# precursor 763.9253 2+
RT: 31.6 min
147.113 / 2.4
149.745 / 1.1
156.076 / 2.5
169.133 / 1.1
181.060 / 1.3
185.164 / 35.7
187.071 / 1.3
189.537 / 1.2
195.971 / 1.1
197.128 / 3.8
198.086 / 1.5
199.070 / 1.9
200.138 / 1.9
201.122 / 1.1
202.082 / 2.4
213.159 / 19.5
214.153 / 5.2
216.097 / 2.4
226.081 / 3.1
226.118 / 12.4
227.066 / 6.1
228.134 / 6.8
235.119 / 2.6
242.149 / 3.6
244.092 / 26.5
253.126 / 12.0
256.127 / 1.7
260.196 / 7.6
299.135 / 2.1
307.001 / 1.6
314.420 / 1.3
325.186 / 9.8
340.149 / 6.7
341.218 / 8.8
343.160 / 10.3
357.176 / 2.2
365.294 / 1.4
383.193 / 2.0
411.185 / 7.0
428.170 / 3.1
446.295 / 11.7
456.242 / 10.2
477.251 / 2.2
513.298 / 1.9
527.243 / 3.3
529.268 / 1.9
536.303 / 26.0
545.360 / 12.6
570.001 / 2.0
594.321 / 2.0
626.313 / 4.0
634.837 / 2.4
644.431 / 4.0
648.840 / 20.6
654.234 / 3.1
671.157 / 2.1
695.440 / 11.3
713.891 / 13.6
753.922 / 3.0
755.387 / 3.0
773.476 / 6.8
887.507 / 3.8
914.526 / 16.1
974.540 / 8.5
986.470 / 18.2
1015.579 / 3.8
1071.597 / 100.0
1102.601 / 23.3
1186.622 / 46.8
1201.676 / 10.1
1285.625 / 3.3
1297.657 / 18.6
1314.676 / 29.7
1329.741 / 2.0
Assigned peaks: y1 +K (147.113) | y2 +L (260.196) | y4 +SV (446.295) | y5 +V (545.360) | y6 +V (644.431) | y7 +E (773.476) | y8 +N (887.507) | y9 +S (974.540) | y10 +P (1071.597) | y10²⁺ (536.303) | y11 +D (1186.622) | y12 +Q (1314.676) | b2 +IV (213.159) | b3 +Q (341.218) | b4 +D (456.242) | y12-NH3 (1297.657) | y12-H2O²⁺ (648.840) | a2 (185.164) | int VQ-CO (200.138) | int SN (202.082) | int QD-CO (216.097) | int VQ (228.134) | int QD (244.092) | int PSN (299.135) | int VQD (343.160) | int PSNEV (527.243) | int PSNEVV (626.313)
Likeliest peptide: IVQDPSNEVVSVLK 0.99
Modified residues: none | Elemental formula: C67H115N17O23 | Calculated mass: 1525.8352 Da | Precursor mass error: +0.6 ppm | Termini: one end was not made by the enzyme | Order not fixed by the main ion series: I1-V2, S11-V12

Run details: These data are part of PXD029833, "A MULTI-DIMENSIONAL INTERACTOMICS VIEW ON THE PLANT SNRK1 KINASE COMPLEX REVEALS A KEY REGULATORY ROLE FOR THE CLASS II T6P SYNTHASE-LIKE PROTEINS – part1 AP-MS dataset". The biological source of the sample is Arabidopsis thaliana. The proteins had been digested by trypsin.